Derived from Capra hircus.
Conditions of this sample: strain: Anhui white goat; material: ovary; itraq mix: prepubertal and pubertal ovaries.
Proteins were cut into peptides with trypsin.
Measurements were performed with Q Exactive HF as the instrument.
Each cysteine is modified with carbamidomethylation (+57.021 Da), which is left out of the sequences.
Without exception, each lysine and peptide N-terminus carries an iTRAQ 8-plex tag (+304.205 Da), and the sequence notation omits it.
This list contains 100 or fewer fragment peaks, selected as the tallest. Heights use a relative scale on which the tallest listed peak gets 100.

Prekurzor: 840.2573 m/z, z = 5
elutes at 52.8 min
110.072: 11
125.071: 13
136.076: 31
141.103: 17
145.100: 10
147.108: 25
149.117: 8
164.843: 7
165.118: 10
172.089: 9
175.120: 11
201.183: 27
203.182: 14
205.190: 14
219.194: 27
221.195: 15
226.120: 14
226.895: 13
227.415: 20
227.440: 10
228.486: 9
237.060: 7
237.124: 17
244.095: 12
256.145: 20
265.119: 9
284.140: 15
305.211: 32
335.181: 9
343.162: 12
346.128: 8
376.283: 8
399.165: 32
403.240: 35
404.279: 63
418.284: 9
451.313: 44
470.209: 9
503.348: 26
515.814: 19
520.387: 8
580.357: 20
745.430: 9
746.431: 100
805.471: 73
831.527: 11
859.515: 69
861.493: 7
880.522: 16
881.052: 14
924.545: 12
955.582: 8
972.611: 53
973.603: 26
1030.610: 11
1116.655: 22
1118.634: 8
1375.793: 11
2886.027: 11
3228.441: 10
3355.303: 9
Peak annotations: 746.431 [b4], 805.471 [y4], 859.515 [b5], 404.279 [b1], 972.611 [b6], 451.313 [y1], 403.240 [y4++], 305.211 [tag ion], 399.165 [int PWD], 136.076 [immonium Y], 503.348 [b2], 1116.655 [y7], 256.145 [int PW-CO], 580.357 [y2], 237.124 [int TY-CO], 880.522 [y10++], 284.140 [int PW], 226.120 [int PQ], 343.162 [int VQD], 265.119 [int TY], 376.283 [a1], 955.582 [b6-NH3]
First choice: VVQDLIPWDAGTDSGVTYESPNKPTIPQEK (prob. 90%)
Molecular formula: C167[13C]21H298N45[15N]3O59
Explained intensity: 59%
Backbone bonds with an ion: 10 of 29
Measured neutral mass: 4196.250 Da
Order not shown by the fragments: Q3-D4, P7-S20, P21-K23, P24-I26, P27-Q28